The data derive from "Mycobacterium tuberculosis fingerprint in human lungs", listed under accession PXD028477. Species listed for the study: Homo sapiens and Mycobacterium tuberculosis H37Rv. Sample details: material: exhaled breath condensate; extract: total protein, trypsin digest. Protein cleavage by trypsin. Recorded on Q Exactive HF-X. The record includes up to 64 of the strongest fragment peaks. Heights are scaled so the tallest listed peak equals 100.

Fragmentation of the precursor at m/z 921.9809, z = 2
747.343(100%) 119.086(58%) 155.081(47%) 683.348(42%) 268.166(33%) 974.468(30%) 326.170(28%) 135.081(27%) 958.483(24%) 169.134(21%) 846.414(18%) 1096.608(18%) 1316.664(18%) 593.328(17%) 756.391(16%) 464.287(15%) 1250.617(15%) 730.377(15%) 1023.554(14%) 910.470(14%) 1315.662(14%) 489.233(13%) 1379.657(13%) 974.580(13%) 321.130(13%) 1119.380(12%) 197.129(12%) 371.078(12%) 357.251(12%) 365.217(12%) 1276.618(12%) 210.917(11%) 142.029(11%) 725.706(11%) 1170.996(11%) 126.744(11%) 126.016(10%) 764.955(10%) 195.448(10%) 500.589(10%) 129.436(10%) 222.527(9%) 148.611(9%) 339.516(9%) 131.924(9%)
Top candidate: PGLPVEYLQVPSPSM[+15.9949]GR
Conf.: 80%
Could also be: n/a
Fragment matches: y_7 747.343 | b_2 155.081 | y_7-64 683.348 | b_3 268.166 | y_9 974.468 | int. PVE 326.170 | y_8 846.414 | b_10 1096.608 | y_12-64 iso1 1316.664 | b_6 593.328 | b_7 756.391 | b_5 464.287 | y_11 1250.617 | int. PVEYLQ 730.377 | y_10-64 1023.554 | y_9-64 910.470 | y_12-64 1315.662 | int. PVEY 489.233 | y_12 1379.657 | b_4 365.217